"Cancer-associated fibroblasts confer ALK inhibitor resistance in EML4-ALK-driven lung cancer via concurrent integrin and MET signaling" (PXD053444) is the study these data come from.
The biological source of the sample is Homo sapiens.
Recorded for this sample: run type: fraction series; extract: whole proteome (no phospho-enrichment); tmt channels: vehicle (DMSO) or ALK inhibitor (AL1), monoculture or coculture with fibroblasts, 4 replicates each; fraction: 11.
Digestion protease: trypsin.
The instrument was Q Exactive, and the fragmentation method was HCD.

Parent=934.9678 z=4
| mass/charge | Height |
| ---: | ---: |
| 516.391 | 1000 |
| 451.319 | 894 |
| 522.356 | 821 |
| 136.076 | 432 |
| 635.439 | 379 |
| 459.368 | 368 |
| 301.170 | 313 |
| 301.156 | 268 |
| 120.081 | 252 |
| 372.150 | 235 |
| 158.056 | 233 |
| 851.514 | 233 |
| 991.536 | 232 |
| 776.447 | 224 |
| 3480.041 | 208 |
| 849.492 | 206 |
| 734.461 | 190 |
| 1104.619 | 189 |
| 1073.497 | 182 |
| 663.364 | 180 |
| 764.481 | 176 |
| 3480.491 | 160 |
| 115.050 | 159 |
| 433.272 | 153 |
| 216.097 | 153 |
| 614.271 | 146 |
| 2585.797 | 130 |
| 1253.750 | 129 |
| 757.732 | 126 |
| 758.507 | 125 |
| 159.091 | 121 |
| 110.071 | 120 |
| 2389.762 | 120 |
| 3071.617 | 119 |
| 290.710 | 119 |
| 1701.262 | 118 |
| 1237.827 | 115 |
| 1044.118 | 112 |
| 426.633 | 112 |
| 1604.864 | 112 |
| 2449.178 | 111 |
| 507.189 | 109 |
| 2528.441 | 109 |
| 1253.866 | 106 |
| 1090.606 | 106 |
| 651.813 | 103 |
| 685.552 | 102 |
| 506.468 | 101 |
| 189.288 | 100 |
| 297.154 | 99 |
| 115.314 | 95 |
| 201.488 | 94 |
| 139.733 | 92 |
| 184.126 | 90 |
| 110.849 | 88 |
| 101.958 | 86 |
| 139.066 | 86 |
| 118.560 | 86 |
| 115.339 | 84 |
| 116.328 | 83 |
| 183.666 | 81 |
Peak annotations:
ion	m/z
y1 +K[TMTpro]	451.319
y2 +A	522.356
y3 +L	635.439
y4 +E	764.481
y5 +S	851.514
b1 +[TMTpro]-Q	433.272
b3 +ET	663.364
b4 +L	776.447
b6 +TN	991.536
b7 +I	1104.619
immonium F	120.081
immonium Y	136.076
What it could be:
1. [TMTpro]-QETLTNISAVNYDFDEEYFSNTSELAK[TMTpro] | probable, 90%
Mods: a TMTpro tag on the N-terminus and a TMTpro tag on K27; Chemical formula: C153[13C]14H252N34[15N]4O58; Theoretical neutral mass: 3735.8289 Da; Bond coverage: 10 of 26; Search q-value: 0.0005; Source protein: Death-associated protein kinase 3 (DAPK3, O43293); Species: Homo sapiens; Neutral mass: 3735.842 Da; Order taken from the database: E2-T3, T5-N6, S8-T22